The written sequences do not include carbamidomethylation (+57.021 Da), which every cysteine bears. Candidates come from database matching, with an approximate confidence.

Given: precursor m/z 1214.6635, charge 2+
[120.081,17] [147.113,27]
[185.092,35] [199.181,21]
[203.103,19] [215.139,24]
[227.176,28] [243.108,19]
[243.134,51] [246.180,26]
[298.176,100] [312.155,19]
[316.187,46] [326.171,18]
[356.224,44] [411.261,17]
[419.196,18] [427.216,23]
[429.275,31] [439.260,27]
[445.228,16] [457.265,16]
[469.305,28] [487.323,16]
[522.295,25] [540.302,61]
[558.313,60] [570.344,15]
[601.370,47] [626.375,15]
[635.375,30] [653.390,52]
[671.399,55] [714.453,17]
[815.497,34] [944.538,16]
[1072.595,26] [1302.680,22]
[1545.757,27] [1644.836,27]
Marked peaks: {"147.113": "y1 +K", "246.180": "y2 +V", "487.323": "y4 +QL", "601.370": "y5 +N", "714.453": "y6 +L", "815.497": "y7 +T", "944.538": "y8 +E", "1072.595": "y10 +GA", "1302.680": "y12 +TE", "1545.757": "y14 +NE", "1644.836": "y15 +V", "203.103": "b2 +TT", "316.187": "b3 +L", "429.275": "b4 +I", "558.313": "b5 +E", "671.399": "b6 +L", "185.092": "b2-18", "298.176": "b3-18", "411.261": "b4-18", "540.302": "b5-18", "653.390": "b6-18", "199.181": "internal LI-28", "215.139": "internal TL", "227.176": "internal LI", "243.108": "internal NQ", "243.134": "internal IE", "457.265": "internal TLIE", "469.305": "internal LIEL"}
Rank 1: TTLIELIVNETEGAETLNQLVK
Est. probability: 0.99
Modifications: none; Molecular formula: C106H182N26O38; Calculated mass: 2427.3108 Da; Mass error: +0.7 ppm; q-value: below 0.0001; Order not shown by the fragments: N9-E10, T11-E12, G13-A14, Q19-L20

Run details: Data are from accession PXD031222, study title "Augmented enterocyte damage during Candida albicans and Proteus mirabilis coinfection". Species listed for the study: Candida albicans and Proteus mirabilis HI4320. Sample conditions: strain: HI4320; medium: KBM cell culture medium; treatment: none (unconditioned medium); time: 5 h. enzyme=trypsin. Data were collected on Q Exactive HF.